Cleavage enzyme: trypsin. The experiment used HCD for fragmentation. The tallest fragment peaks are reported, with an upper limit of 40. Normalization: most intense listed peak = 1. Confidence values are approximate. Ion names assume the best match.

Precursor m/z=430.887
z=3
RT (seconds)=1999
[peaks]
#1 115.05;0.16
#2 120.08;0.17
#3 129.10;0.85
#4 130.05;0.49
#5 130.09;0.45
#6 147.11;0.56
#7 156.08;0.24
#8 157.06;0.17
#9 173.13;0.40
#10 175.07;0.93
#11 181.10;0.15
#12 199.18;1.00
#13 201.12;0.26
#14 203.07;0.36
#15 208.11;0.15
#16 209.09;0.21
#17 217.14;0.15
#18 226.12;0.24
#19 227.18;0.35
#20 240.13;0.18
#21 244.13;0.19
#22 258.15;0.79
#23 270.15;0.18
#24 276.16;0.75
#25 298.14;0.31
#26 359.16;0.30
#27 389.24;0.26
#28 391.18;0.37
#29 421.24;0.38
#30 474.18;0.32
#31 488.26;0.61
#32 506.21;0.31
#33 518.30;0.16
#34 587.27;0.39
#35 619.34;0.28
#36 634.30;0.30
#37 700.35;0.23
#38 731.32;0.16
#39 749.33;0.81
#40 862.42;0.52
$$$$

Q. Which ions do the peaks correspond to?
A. 147.11: y1 +K, 276.16: y2 +E, 391.18: y3 +N[Deamidated], 506.21: y4 +D, 749.33: y6 +DK, 862.42: y7 +L, 488.26: y8(2+) +L, 203.07: b2 +DS, 129.10: y1-H2O, 130.09: y1-NH3, 258.15: y2-H2O, 731.32: y6-H2O, 298.14: b3-H2O, 175.07: a2, 173.13: internal SL-CO, 199.18: internal LL-CO, 201.12: internal SL, 227.18: internal LL, 244.13: internal DK, 359.16: internal DKD, 474.18: internal DKDN[Deamidated]

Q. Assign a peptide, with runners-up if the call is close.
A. DSLLLDKDN[Deamidated]EK (0.99)

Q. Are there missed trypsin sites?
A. Cleavage was missed after K7, for a total of 1.

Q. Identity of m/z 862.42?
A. That's y7 at m/z 862.42, in other words the last 7 residues (LDKDNEK), charge 1+.

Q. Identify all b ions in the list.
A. b2.